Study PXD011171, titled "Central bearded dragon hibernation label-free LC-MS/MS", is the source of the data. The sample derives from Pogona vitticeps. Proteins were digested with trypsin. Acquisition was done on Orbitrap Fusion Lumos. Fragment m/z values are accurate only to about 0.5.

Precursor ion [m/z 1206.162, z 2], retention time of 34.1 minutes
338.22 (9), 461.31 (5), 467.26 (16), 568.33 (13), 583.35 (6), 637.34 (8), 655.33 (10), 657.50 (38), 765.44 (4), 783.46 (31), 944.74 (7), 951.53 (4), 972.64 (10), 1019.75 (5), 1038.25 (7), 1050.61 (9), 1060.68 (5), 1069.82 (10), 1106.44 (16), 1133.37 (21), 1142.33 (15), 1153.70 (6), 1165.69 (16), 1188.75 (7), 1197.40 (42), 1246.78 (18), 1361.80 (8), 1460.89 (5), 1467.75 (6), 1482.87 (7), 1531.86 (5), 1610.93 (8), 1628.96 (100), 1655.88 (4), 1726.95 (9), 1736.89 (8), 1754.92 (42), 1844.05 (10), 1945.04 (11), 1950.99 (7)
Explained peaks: 461.31 y4, 657.50 y6 +PV, 944.74 y9 +TSV, 1246.78 y12 +SSK, 1361.80 y13 +D, 1460.89 y14 +V, 1531.86 y15 +A, 1628.96 y16 +P, 1844.05 y18 +SK, 1945.04 y19 +T, 1106.44 y21²⁺ +HE, 338.22 b3 +SLH, 467.26 b4 +E, 568.33 b5 +T, 655.33 b6 +S, 783.46 b7 +K, 951.53 b9 +PA, 1050.61 b10 +V, 1165.69 b11 +D, 583.35 b11²⁺, 1467.75 b14 +SSK, 1655.88 b16 +TS, 1754.92 b17 +V, 1950.99 b19 +PV, 1019.75 b20²⁺ +S, 1133.37 b22²⁺ +VK, 1610.93 y16-H2O, 1153.70 y22-H2O²⁺, 637.34 b6-H2O, 765.44 b7-H2O, 1736.89 b17-H2O, 1726.95 a17, 1197.40 precursor-H2O²⁺
Top hit: SLHETSKPAVDSSKTSVPVSVKK, probability 99%
Molecular formula: C104H179N29O36 | Intensity explained: 89% | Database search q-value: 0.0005 | Stretches of unproven order: S1-L2, S12-K14, T15-S16, P18-V19, V21-K22